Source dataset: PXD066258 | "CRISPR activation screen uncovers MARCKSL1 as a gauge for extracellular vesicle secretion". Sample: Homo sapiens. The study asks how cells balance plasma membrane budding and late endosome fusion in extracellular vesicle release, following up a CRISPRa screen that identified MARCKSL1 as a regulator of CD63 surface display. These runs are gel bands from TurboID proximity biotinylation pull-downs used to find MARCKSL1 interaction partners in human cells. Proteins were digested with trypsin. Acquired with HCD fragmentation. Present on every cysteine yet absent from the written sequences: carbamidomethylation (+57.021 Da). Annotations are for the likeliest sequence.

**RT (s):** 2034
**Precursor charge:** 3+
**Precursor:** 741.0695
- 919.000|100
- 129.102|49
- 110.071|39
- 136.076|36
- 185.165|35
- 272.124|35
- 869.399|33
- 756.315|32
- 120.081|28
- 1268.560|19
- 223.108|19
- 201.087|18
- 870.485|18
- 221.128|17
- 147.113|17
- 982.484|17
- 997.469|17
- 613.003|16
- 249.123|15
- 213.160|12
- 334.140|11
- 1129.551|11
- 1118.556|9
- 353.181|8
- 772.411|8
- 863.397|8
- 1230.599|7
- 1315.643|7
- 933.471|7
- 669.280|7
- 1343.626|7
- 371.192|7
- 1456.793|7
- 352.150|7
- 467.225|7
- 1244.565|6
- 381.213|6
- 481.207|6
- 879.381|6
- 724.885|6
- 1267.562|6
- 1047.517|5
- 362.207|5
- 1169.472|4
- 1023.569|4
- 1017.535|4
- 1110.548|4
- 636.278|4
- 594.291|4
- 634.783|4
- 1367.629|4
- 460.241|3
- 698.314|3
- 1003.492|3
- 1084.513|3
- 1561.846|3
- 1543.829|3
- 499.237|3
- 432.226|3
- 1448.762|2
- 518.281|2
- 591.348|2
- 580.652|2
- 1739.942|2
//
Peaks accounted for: {"y1": 147.113, "y4": 518.281, "y7": 863.397, "y9": 1047.517, "y10": 1118.556, "y13": 1456.793, "y14": 1543.829, "y14(2+)": 772.411, "y16": 1739.942, "y17(2+)": 919.000, "b2": 201.087, "b3": 272.124, "y1-H2O": 129.102, "PPVS internal": 381.213, "PPVSPL internal": 591.348}
Sequence: EAALPPVSPLKAALSEEELEK
Est. probability: 99%
Molecular formula: C99H165N23O34
Calculated mass: 2220.1889 Da
Precursor mass error: -1.0 ppm
Share of listed intensity explained: 34%
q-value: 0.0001
From protein: Eukaryotic translation initiation factor 4 gamma 1 (EIF4G1, Q04637)
Residues: 1224-1244
Organism: Homo sapiens
Precursor neutral mass: 2220.187 Da